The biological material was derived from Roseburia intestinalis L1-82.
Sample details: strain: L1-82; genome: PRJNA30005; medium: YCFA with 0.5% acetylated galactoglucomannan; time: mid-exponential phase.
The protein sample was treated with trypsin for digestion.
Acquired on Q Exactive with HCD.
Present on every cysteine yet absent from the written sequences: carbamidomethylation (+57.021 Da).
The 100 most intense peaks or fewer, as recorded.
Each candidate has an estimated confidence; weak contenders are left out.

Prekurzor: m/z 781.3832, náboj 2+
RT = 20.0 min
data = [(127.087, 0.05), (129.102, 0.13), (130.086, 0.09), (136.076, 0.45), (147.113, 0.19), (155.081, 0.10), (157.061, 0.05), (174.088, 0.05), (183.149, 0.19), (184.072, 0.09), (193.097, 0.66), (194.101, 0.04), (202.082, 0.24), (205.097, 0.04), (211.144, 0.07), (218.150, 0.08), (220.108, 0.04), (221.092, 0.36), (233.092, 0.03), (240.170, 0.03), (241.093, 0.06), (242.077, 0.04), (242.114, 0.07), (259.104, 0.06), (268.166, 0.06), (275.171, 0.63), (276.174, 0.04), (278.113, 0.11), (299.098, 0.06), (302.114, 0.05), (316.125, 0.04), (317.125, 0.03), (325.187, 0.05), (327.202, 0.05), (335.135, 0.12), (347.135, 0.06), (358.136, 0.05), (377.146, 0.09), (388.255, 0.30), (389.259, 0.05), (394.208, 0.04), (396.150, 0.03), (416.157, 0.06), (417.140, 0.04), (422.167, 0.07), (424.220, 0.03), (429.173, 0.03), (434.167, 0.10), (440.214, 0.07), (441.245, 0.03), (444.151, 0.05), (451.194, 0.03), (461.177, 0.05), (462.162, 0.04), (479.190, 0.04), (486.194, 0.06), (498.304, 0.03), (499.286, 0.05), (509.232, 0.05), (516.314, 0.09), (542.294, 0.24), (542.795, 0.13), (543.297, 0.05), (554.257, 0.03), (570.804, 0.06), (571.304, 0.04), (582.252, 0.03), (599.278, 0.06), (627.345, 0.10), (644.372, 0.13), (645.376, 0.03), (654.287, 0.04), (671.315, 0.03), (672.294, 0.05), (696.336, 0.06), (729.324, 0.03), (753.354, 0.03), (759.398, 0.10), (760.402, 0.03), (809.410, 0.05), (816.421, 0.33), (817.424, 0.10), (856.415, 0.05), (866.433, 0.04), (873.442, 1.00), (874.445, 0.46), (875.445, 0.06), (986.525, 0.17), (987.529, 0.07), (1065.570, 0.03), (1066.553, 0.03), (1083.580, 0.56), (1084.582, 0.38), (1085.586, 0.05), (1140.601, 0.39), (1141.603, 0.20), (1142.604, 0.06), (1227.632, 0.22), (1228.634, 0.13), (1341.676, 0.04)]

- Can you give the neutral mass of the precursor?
  First m/z − 1.00728, then × 2: 1560.752 Da.

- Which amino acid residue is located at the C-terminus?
  K, lysine.

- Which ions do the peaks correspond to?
  147.113 y1 +K, 218.150 y2 +A, 275.171 y3 +G, 388.255 y4 +I, 516.314 y5 +Q, 644.372 y6 +Q, 759.398 y7 +D, 816.421 y8 +G, 873.442 y9 +G, 986.525 y10 +L, 1083.580 y11 +P, 542.294 y11 2+, 1140.601 y12 +G, 570.804 y12 2+, 1227.632 y13 +S, 1341.676 y14 +N, 221.092 b2 +GY, 335.135 b3 +N, 422.167 b4 +S, 479.190 b5 +G, 129.102 y1-H2O, 130.086 y1-NH3, 499.286 y5-NH3, 627.345 y6-NH3, 856.415 y9-NH3, 1065.570 y11-H2O, 1066.553 y11-NH3, 461.177 b5-H2O, 462.162 b5-NH3, 671.315 b7-H2O, 672.294 b7-NH3, 729.324 b8-NH3, 193.097 a2, 451.194 a5, 127.087 internal GP-CO, 155.081 internal GP, 174.088 internal NS-CO, 183.149 internal PL-CO, 184.072 internal NS-H2O, 202.082 internal NS, 211.144 internal PL, 241.093 internal NSG-H2O, 242.114 internal SGP, 259.104 internal NSG, 268.166 internal GPL, 278.113 internal YN, 325.187 internal GPLG, 358.136 internal GGDQ, 429.173 internal GDQQ, 440.214 internal PLGGD, 136.076 immonium Y, 194.101 a2 isotope, 276.174 y3 isotope, 389.259 y4 isotope, 542.795 y11 2+ isotope, 543.297 y11 2+ 2nd isotope, 571.304 y12 2+ isotope, 645.376 y6 isotope, 760.402 y7 isotope, 817.424 y8 isotope, 874.445 y9 isotope, 875.445 y9 2nd isotope, 987.529 y10 isotope, 1084.582 y11 isotope, 1085.586 y11 2nd isotope, 1141.603 y12 isotope, 1142.604 y12 2nd isotope, 1228.634 y13 isotope

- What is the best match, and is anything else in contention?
  GYNSGPLGGDQQIGAK (prob. 99%)